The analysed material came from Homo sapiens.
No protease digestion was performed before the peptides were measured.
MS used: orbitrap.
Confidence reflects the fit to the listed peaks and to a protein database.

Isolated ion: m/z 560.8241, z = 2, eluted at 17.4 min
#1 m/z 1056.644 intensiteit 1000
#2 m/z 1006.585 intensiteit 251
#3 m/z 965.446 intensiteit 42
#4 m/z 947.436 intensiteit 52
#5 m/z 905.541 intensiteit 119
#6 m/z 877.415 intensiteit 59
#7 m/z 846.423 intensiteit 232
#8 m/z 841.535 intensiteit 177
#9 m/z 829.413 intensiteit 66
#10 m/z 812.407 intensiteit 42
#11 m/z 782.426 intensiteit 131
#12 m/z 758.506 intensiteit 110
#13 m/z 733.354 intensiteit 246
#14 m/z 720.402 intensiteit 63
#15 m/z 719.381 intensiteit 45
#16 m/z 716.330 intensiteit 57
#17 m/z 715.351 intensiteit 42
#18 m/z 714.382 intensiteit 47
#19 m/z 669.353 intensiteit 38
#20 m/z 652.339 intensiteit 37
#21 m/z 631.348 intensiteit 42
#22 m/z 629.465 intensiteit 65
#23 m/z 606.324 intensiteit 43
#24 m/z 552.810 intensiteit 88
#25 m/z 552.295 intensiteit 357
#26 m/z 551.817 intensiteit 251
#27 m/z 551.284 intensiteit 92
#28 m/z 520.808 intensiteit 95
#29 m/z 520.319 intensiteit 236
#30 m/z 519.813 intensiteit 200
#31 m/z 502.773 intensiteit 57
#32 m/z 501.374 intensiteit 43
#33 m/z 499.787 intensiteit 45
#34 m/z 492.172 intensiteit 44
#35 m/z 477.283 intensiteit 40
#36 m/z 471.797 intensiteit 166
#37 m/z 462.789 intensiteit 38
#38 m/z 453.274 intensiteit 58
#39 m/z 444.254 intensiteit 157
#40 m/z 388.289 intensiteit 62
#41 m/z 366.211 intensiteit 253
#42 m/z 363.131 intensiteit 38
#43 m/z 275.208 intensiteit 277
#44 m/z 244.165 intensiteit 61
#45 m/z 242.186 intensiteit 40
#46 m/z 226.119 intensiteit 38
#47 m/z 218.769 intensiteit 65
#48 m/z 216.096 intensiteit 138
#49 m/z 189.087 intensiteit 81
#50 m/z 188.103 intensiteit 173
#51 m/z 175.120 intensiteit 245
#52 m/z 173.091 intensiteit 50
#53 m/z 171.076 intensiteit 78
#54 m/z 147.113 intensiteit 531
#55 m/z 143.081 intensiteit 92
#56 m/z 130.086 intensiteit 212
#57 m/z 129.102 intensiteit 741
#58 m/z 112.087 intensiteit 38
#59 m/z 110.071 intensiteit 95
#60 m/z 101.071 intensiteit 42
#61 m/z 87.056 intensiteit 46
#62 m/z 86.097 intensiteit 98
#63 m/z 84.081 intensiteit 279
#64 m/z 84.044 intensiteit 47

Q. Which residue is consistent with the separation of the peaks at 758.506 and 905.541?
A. That is a gap of 147.035, so it matches methionine (M) with oxidation (residue mass 147.035).

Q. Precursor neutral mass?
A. 1119.634 Da, where the mass equals 2 times (m/z − 1.00728).

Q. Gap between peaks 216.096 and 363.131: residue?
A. The gap equals 147.035 and corresponds to methionine (M) with oxidation, which has a residue mass of 147.035.

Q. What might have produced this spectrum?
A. NTM[+15.9949]EKLIKK
How sure: 99%

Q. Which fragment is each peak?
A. Imm-E-18 (84.04), Imm-K-17 (84.08), Imm-L/I (86.10), a1 (87.06), y1-18 (129.10), y1-17 (130.09), y1 (147.11), a2 (188.10), b2 (216.10), y2 (275.21), b3 (363.13), y3 (388.29), y7^2+ (453.27), b4 (492.17), y4 (501.37), prec-18^2+ (551.82), y5 (629.47), b6-64 (669.35), b6-17 (716.33), b6 (733.35), y6 (758.51), b7-17 (829.41), b7 (846.42), y7 (905.54), y8 (1006.59)